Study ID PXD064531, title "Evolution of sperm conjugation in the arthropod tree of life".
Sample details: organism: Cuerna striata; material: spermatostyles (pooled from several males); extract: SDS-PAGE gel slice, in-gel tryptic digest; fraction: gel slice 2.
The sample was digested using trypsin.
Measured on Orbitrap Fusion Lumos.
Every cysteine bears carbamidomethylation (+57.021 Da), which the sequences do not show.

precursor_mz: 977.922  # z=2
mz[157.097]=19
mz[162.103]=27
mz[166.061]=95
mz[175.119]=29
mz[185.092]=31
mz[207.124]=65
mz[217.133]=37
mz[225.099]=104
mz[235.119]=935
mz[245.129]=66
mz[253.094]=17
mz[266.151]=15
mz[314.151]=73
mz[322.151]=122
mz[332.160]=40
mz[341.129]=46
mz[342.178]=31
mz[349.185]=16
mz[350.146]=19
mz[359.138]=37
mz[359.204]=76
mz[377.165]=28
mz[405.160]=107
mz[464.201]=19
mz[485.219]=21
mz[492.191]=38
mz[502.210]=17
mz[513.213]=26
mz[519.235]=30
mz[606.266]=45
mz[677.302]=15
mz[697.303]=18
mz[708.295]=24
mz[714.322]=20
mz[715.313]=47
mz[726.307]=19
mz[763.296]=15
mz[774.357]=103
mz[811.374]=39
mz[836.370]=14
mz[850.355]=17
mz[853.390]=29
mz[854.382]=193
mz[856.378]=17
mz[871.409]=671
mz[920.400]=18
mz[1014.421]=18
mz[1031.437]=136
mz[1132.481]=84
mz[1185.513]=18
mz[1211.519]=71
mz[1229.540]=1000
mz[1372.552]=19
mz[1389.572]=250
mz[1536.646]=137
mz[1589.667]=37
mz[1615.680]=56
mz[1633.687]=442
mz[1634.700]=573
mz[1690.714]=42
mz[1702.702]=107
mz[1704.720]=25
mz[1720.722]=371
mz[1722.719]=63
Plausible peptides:
#1 PHSPFCPTCPPASCPSR | very high, 99%
Elemental formula: C82H123N25O25S3
Explained intensity: 91%
Backbone bonds with an ion: 14 of 16
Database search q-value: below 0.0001
Measured neutral mass: 1953.829 Da
Order taken from the database: P1-H2, P15-S16
Annotated peaks:
175.119,y1
359.204,y3
519.235,y4
606.266,y5
677.302,y6
774.357,y7
871.409,y8
1031.437,y9
1132.481,y10
1229.540,y11
1389.572,y12
1536.646,y13
1633.687,y14
1720.722,y15
235.119,b2
322.151,b3
726.307,b6
342.178,y3-17
502.210,y4-17
853.390,y8-18
854.382,y8-17
1014.421,y9-17
1211.519,y11-18
1372.552,y12-17
1615.680,y14-18
1702.702,y15-18
708.295,b6-18
207.124,a2
157.097,internal SP-28
185.092,internal SP
217.133,internal PF-28
225.099,internal HS
245.129,internal PF
266.151,internal PPA
314.151,internal SPF-18
332.160,internal SPF
341.129,internal CPT-18
359.138,internal CPT
405.160,internal PFC
492.191,internal SPFC
513.213,internal PPASC
763.296,internal PFCPTC
1634.700,y14 M+1